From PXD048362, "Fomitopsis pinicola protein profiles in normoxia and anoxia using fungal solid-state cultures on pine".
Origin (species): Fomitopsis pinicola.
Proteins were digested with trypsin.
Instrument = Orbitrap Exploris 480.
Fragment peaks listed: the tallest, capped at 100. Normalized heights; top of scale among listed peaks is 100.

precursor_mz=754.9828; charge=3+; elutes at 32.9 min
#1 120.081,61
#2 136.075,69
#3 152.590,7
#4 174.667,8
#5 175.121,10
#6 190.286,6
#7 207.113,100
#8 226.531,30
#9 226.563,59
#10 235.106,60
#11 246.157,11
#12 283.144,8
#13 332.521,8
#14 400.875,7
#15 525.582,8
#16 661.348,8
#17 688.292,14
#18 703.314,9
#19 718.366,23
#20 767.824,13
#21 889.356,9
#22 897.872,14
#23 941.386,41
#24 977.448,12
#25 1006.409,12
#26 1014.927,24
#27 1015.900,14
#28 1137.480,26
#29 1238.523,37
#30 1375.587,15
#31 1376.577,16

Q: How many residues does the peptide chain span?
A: It contains 21 residues.

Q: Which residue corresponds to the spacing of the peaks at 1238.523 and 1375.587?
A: The match is histidine (H): gap 137.064, residue mass 137.059.

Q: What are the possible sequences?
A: AYFSC[+57.0215]TSAHTC[+57.0215]SGDGNAMVAR
Est. probability: 0.99

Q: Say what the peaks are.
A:
y1	175.121
y2	246.157
y6	661.348
y7	718.366
y10	977.448
y11	1137.480
y12	1238.523
y13	1375.587
y13++	688.292
y17++	897.872
y18++	941.386
y19++	1014.927
b2	235.106
y17-NH3++	889.356
y19-NH3++	1006.409
a2	207.113
Imm-F	120.081
Imm-Y	136.075

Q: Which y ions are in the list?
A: y1, y2, y6, y7, y10, y11, y12, y13, y17, y18 and y19.

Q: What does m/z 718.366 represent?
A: mz=718.366; ion=y7; description=the last 7 residues (GNAMVAR), charge 1+